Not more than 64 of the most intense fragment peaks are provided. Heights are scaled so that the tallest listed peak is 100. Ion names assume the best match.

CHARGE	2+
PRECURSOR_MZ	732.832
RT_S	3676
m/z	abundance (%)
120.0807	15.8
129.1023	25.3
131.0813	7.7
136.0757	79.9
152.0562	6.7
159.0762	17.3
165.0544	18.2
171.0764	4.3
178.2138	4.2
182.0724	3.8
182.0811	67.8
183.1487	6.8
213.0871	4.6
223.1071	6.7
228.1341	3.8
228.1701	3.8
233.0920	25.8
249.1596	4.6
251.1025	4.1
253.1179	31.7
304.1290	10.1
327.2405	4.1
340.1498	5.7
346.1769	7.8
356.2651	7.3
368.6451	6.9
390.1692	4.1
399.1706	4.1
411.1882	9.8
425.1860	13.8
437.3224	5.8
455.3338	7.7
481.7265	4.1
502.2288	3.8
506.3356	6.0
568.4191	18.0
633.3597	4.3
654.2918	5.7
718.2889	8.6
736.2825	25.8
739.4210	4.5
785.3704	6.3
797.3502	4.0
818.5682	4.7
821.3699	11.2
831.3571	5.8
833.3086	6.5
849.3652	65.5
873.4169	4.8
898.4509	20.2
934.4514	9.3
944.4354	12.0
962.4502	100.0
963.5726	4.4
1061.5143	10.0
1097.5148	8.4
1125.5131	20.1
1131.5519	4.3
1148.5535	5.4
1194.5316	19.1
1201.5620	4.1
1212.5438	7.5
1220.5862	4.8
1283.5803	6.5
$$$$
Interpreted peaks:
* 182.0811 = y1
* 253.1179 = y2
* 340.1498 = y3
* 736.2825 = b6
* 368.6451 = b6++
* 849.3652 = b7
* 425.1860 = b7++
* 962.4502 = b8
* 481.7265 = b8++
* 1125.5131 = b9
* 1212.5438 = b10
* 1283.5803 = b11
* 785.3704 = b7-CH4SO
* 831.3571 = b7-H2O
* 898.4509 = b8-CH4SO
* 944.4354 = b8-H2O
* 1061.5143 = b9-CH4SO
* 1148.5535 = b10-CH4SO
* 1194.5316 = b10-H2O
* 821.3699 = a7
* 934.4514 = a8
* 1097.5148 = a9
* 131.0813 = int SA-CO
* 159.0762 = int SA
* 223.1071 = int YS-CO
* 233.0920 = int YS-H2O
* 251.1025 = int YS
* 390.1692 = int M[Oxidation]EL
* 136.0757 = imm Y
Putative peptide: KSDEM[Oxidation]ELLYSAY
Conf.: 99%
Elemental formula: C64H97N13O24S
Calculated mass: 1463.6490 Da
Intensity explained: 71%
Backbone bonds with an ion: 6 of 11
Source protein: Bromodomain-containing protein 9 (BRD9, Q9H8M2)
Organism: Homo sapiens
Neutral mass: 1463.649 Da

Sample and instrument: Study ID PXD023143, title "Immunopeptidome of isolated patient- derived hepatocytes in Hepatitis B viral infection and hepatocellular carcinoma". Organism(s): Homo sapiens. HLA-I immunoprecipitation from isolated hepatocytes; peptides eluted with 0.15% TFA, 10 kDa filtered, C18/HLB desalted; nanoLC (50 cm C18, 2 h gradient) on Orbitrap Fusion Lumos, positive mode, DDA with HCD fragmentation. Experimental condition: extract: HLA-I bound peptides (immunoprecipitation). The peptides were not produced by a protease digestion step. How were the spectra acquired? On Orbitrap Fusion Lumos, using HCD.